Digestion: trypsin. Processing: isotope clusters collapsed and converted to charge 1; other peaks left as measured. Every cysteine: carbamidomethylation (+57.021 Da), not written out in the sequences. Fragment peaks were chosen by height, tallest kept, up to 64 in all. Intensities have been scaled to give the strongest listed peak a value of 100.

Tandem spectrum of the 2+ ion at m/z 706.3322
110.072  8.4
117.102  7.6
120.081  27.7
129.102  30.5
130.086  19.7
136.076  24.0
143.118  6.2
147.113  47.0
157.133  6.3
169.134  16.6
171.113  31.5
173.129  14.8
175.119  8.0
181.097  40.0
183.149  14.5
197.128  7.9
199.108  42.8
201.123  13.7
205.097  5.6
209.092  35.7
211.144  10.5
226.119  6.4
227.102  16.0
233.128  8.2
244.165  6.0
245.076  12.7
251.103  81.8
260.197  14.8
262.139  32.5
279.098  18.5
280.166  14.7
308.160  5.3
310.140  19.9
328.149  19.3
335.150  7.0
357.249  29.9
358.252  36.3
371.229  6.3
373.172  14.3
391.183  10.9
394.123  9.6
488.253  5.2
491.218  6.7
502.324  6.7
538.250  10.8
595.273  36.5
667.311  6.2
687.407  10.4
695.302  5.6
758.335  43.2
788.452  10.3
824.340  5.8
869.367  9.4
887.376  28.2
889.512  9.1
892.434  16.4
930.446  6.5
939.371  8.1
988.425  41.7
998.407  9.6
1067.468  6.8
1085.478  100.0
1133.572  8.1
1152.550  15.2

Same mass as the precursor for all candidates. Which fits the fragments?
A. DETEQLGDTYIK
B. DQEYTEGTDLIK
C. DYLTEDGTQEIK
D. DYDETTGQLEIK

Answer: D

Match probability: 98%
Peak labels: 129.102 = y1-H2O | 130.086 = y1-NH3 | 136.076 = Imm-Y | 147.113 = y1 | 251.103 = a2 | 260.197 = y2 | 279.098 = b2 | 371.229 = y3-H2O | 394.123 = b3 | 502.324 = y4 | 687.407 = y6 | 788.452 = y7 | 1133.572 = y10
Apparently also in the isolation window: EPVPTEYGFEDK, 2+, precursor 705.82. Ions: 227.102 = b2 | 262.139 = y2 | 391.183 = y3 | 538.250 = y4 | 595.273 = y5 | 758.335 = y6 | 887.376 = y7 | 988.425 = y8 | 1085.478 = y9